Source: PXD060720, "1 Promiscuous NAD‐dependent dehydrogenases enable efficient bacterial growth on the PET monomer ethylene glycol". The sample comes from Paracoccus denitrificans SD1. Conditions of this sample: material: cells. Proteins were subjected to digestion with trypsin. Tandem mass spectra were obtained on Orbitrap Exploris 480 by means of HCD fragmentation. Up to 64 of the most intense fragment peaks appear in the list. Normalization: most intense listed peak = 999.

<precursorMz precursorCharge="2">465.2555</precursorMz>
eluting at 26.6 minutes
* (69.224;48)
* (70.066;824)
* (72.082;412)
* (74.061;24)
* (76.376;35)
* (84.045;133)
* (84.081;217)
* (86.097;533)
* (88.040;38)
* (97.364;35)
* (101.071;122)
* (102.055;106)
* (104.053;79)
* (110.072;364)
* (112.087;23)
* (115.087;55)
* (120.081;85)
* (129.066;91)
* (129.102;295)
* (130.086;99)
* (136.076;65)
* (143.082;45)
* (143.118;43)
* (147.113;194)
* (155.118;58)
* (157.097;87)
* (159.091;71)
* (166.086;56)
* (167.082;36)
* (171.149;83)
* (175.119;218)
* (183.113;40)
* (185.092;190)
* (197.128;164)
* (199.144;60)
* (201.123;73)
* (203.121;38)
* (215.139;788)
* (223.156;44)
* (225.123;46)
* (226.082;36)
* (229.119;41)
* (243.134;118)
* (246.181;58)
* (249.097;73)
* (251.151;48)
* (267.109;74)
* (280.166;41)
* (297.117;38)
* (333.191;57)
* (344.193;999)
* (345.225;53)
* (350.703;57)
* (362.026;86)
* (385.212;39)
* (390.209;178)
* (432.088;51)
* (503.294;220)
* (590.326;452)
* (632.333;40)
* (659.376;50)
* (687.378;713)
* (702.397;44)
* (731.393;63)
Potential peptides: {"EIPSISQR": "almost certain"}
Mods: none
Formula: C39H68N12O14
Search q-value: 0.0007
Organism: Paracoccus denitrificans
Matched peaks:
- imm. P, 70.066
- imm. E-H2O, 84.045
- imm. L/I, 86.097
- imm. Q, 101.071
- a1, 102.055
- imm. R-NH3, 112.087
- int(PS-CO), 157.097
- int(PS-H2O), 167.082
- y1, 175.119
- int(SI-H2O), 183.113
- int(PS), 185.092
- int(SI), 201.123
- a2, 215.139
- b2-H2O, 225.123
- b2, 243.134
- y6 2+, 344.193
- y3, 390.209
- y4, 503.294
- y5, 590.326
- y6, 687.378